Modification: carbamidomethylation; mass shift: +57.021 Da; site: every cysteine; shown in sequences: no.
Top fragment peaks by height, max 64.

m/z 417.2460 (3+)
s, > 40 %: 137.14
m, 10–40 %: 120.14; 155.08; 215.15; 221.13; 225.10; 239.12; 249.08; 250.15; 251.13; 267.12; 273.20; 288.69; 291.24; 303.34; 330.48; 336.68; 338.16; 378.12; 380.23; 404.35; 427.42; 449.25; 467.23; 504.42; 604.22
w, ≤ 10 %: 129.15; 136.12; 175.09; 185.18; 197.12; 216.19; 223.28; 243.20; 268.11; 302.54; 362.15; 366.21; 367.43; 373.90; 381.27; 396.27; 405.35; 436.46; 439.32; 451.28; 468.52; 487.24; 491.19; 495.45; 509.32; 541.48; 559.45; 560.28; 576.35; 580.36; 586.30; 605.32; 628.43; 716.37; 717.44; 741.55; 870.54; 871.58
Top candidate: LEHEISHLK[Label:13C(6)15N(2)]K[Label:13C(6)15N(2)]
How sure: 0.99
Mods: a heavy SILAC label on K9 and a heavy SILAC label on K10
Chemical formula: C43[13C]12H92N12[15N]4O16
Theoretical neutral mass: 1248.7161 Da
Precursor mass error: +0.0 ppm
Explained intensity: 41%
Protein match: Nucleoprotein TPR (TPR, P12270)
Residues: 844-853
Organism: Homo sapiens
Annotation:
137.14	y1-H2O
215.15	a2
155.08	y1
291.24	y2
336.68	y8^3+
225.10	b2-H2O
404.35	y3
273.20	y2-H2O
380.23	b3
504.42	y8^2+
870.54	y7
628.43	y5
509.32	b4
491.19	b4-H2O
495.45	y8-H2O^2+
243.20	b2
541.48	y4
871.58	y7 iso1
741.55	y6

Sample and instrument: Species of origin: Homo sapiens. The experiment used Orbitrap Fusion as its mass spectrometer. MS2 resolution: low (0.5 m/z tolerance).